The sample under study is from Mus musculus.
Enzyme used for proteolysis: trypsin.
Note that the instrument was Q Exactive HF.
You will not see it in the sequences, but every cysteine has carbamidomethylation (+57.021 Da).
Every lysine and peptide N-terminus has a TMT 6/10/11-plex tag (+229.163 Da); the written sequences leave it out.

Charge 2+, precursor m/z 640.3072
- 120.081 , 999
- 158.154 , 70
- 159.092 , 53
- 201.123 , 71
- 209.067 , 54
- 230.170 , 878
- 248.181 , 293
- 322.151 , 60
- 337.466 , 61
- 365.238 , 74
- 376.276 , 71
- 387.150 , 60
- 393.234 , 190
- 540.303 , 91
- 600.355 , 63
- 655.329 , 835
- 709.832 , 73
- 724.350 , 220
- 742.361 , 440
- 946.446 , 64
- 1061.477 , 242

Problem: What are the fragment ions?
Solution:
- 393.23: b1
- 540.30: b2
- 655.33: b3
- 742.36: b4
- 946.45: b6
- 1061.48: b7
- 201.12: y2-18
- 724.35: b4-18
- 365.24: a1
- 120.08: imm. F
- 230.17: whole tag

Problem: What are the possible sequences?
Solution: YFDSFGDLS, probability 0.99

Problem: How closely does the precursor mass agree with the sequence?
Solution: The expected m/z is 640.3058, making the error +2.1 ppm.

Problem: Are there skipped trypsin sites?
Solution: No site was missed.

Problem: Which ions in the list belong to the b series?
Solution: b1, b2, b3, b4, b6 and b7.